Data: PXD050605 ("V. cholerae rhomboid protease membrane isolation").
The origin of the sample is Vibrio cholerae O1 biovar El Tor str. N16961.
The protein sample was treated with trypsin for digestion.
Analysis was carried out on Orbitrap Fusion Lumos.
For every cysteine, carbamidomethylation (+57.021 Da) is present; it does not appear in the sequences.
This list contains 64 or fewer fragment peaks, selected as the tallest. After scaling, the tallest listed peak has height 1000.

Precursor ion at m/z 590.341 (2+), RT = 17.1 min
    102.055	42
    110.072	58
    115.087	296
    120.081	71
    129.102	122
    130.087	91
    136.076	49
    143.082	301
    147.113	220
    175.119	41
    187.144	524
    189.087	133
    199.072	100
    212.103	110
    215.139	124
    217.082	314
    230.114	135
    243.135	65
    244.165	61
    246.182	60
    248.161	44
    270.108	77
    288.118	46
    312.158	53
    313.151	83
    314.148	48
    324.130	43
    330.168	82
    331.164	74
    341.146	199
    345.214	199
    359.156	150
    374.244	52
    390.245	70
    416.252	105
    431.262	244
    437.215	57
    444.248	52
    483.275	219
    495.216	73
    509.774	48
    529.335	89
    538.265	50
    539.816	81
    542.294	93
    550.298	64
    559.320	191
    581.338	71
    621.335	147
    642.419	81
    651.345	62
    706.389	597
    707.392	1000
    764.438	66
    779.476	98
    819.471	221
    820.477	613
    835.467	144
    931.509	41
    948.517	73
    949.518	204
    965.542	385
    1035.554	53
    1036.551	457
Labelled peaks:
y1 +K 147.11
y2 +T 248.16
y3 +P 345.21
y4 +A 416.25
y5 +L 529.34
y6 +L 642.42
y7 +H 779.48
y7^2+ 390.25
y9 +GE 965.54
y9^2+ 483.28
y10^2+ +I 539.82
b2 +TI 215.14
b5 +GEH 538.27
b6 +L 651.35
b7 +L 764.44
b8 +A 835.47
y1-H2O 129.10
y1-NH3 130.09
y9-NH3 948.52
a2 187.14
a3 244.17
parent-H2O^2+ 581.34
internal GEH 324.13
internal IGEH 437.22
E immonium 102.06
H immonium 110.07
Likeliest peptide: TIGEHLLAPTK 0.99
Modified residues: none
Molecular formula: C53H90N14O16
Calculated monoisotopic mass: 1178.6659 Da
Intensity explained: 32%
Cleavages seen: 9 of 10
Species: Vibrio cholerae
Looks chimeric with: AASEIFQGGAVK (2+), giving b2 143.08, b3 230.11, y2 246.18, b4 359.16, y5 431.26, y6 559.32, y7 706.39, y8 819.47, y10 1035.55